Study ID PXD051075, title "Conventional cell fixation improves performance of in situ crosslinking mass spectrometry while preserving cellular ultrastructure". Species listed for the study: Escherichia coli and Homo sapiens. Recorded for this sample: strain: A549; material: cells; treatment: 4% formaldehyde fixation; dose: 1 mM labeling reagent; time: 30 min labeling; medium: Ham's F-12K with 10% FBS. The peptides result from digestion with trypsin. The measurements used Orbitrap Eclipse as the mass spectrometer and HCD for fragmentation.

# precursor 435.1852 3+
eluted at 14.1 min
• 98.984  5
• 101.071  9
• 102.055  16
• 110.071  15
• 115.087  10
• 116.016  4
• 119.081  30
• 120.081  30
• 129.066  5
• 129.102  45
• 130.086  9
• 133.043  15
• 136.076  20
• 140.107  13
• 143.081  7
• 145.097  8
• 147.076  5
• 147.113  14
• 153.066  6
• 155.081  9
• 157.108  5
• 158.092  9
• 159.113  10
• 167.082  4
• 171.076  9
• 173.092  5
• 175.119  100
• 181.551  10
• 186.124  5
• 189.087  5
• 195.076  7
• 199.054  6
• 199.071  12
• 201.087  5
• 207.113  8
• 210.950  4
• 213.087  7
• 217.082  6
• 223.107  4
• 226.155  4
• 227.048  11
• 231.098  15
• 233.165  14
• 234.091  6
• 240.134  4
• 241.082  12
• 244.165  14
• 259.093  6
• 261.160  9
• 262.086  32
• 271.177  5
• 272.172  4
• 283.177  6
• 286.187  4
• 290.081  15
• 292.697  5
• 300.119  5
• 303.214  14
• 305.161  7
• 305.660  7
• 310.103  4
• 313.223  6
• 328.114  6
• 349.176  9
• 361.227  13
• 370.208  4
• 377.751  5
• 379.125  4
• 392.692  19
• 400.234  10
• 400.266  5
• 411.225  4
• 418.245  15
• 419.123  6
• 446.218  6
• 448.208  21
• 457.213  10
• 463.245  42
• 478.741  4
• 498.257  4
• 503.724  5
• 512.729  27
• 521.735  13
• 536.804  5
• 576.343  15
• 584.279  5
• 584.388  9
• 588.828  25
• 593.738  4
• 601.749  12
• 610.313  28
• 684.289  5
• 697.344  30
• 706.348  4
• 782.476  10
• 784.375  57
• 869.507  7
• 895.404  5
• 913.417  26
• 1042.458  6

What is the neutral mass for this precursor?
1302.534 Da, i.e. (m/z − 1.00728) × 3.

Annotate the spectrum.
y1 175.119, y2 303.214, y3 463.245, y4 610.313, y4^2 305.660, y5 697.344, y5^2 349.176, y6 784.375, y6^2 392.692, y7 913.417, y7^2 457.213, y8 1042.458, y8^2 521.735, y9^2 601.749, b2 262.086, y1-18 157.108, y1-17 158.092, y2-17 286.187, y3-17 446.218, y7-18 895.404, y7-18^2 448.208, y8-18^2 512.729, a2 234.091, int ES-28 189.087, int ES-18 199.071, int ES 217.082, int EE-28 231.098, int EE-18 241.082, int EE 259.093, int C(cam)E 290.081, int C(cam)EE 419.123, imm E 102.055, imm F 120.081, imm C(cam) 133.043

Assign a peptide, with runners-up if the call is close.
TC(cam)EESSFC(cam)KR, 99%

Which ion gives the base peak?
The ion y1 gives the peak at m/z 175.119; it corresponds to the last residue (R), charge 1+.